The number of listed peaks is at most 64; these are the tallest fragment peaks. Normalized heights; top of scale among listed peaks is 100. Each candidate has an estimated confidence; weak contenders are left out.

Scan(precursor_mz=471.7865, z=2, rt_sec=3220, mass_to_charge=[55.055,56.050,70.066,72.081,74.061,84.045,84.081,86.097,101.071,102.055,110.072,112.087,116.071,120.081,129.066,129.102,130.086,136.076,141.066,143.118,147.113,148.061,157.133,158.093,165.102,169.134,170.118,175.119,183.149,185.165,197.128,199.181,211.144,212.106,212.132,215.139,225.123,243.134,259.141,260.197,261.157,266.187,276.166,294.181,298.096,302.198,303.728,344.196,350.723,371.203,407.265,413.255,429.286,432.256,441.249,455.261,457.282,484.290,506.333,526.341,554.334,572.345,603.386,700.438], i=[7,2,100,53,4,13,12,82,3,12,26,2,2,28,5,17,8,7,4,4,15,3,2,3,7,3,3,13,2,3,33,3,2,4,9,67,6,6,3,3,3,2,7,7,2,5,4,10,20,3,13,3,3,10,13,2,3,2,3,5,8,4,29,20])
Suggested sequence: ELPPVFLK
ID confidence: 0.99
Next best: none close
Formula: C47H75N9O11
Calculated monoisotopic mass: 941.5586 Da
Bond coverage: 6 of 7
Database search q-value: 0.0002
Precursor neutral mass: 941.558 Da
Order not fixed by the main ion series: E1-L2
Peak assignments: 147.113 y1; 260.197 y2; 407.265 y3; 506.333 y4; 603.386 y5; 302.198 y5^2; 700.438 y6; 350.723 y6^2; 243.134 b2; 129.102 y1-H2O; 130.086 y1-NH3; 225.123 b2-H2O; 102.055 a1; 215.139 a2; 169.134 internal-PV-CO; 183.149 internal-LP-CO; 197.128 internal-PV; 211.144 internal-LP; 294.181 internal-PPV; 344.196 internal-PVF; 441.249 internal-PPVF; 457.282 internal-PVFL; 554.334 internal-PPVFL; 70.066 immonium P; 72.081 immonium V; 84.045 immonium E-H2O; 84.081 immonium K-NH3; 86.097 immonium L/I; 120.081 immonium F

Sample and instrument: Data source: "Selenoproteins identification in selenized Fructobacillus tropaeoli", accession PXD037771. Organism(s): Fructobacillus tropaeoli. Recorded for this sample: strain: CRL 2034; material: cell-free extract; medium: MRSf; time: 24 h growth; extract: size-exclusion chromatography selenium peak fraction, trypsin digest. The digest was prepared with trypsin. Acquisition details: instrument Q Exactive HF, fragmentation HCD.